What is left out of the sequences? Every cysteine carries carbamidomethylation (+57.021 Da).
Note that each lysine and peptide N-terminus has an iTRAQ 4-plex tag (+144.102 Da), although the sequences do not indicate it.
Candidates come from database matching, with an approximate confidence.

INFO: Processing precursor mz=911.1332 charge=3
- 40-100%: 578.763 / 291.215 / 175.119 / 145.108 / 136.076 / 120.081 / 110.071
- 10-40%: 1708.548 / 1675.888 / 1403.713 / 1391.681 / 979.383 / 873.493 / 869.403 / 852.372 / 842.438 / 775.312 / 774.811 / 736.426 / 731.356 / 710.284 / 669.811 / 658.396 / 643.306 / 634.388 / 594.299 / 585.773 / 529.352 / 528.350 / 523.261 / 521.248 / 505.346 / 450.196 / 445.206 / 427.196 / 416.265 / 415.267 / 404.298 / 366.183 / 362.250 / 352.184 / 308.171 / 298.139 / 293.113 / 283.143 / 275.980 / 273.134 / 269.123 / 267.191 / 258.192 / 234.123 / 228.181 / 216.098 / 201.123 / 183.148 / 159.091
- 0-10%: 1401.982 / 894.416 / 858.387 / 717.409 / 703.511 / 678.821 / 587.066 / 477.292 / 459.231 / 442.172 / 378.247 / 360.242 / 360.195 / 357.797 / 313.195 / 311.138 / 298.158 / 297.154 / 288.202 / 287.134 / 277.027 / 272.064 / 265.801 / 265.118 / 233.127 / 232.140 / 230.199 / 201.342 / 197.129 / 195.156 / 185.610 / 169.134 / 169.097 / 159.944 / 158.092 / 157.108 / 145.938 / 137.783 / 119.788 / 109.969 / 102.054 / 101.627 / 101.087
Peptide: SQYAHYFDLSLVNNSVDETLK (0.99)
Modifications: only the fixed ones | Elemental formula: C117[13C]6H187N29[15N]2O39 | Theoretical neutral mass: 2730.3744 Da | Share of listed intensity explained: 39% | Backbone bonds with an ion: 13 of 20 | From protein: 55 kDa erythrocyte membrane protein (Mpp1, P70290) | Location: 424-444 | Taxon: Mus musculus
Ions assigned:
| m/z | ion |
|---|---|
| 102.05 | E immonium |
| 110.07 | H immonium |
| 120.08 | F immonium |
| 136.08 | Y immonium |
| 145.11 | intact tag |
| 232.14 | b1 |
| 291.22 | y1 |
| 360.20 | b2 |
| 366.18 | b5²⁺ |
| 404.30 | y2 |
| 505.35 | y3 |
| 521.25 | b7²⁺ |
| 523.26 | b3 |
| 578.76 | b8²⁺ |
| 594.30 | b4 |
| 634.39 | y4 |
| 669.81 | b10-H2O²⁺ |
| 678.82 | b10²⁺ |
| 731.36 | b5 |
| 894.42 | b6 |

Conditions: The biological source of the sample is Mus musculus. The sample: material: sperm; itraq mix: Cmtm4 knockout and wild type. The proteins were cleaved with trypsin. Mass spectrometer used: Q Exactive.